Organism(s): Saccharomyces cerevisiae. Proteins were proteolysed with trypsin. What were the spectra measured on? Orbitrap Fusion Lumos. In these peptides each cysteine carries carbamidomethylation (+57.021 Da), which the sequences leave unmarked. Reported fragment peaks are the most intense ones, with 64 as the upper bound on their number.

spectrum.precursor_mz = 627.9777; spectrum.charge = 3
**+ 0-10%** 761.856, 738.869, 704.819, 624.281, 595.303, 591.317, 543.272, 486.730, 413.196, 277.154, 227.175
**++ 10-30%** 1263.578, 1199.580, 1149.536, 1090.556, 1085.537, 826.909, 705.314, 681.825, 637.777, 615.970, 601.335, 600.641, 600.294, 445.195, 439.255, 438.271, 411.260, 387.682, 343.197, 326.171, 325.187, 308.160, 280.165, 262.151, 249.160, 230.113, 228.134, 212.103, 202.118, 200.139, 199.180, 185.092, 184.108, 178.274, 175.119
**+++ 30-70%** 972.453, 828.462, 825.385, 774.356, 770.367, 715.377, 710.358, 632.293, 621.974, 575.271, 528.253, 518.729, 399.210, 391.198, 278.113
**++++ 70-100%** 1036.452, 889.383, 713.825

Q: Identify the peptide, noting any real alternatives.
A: QTLLYNLFDM(+15.99)VEHSR (very strong)

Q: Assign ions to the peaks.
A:
y11^2+ 713.825
y7 889.383
y8 1036.452
precursor-18^3+ 621.974
y4 528.253
y8-64 972.453
y10^2+ 632.293
y7-64 825.385
internal YN 278.113
b6-18 715.377
y3 399.210
y8^2+ 518.729
y12^2+ 770.367
y9^2+ 575.271
y6 774.356
b7-18 828.462
internal LYN 391.198
y6-64 710.358
b4-18 438.271
y2 262.151
y11-64^2+ 681.825
y9 1149.536
y7^2+ 445.195
b2-18 212.103
b3-18 325.187
b2 230.113
b4-17 439.255
internal LL-28 199.180
b3-17 326.171
y10-64^2+ 600.294
y13^2+ 826.909
b9-18 1090.556
internal NL-28 200.139
y9-64 1085.537
y6^2+ 387.682
y1 175.119
internal LY-28 249.160
b5-18 601.335
y10 1263.578
y10-64 1199.580
y11-17^2+ 705.314
internal NL 228.134
b3 343.197
a2 202.118
y11-18^2+ 704.819
internal LL 227.175
y8-64^2+ 486.730
internal LY 277.154
y9-64^2+ 543.272
y12-17^2+ 761.856
y7-64^2+ 413.196

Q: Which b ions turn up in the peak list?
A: b2 and b3.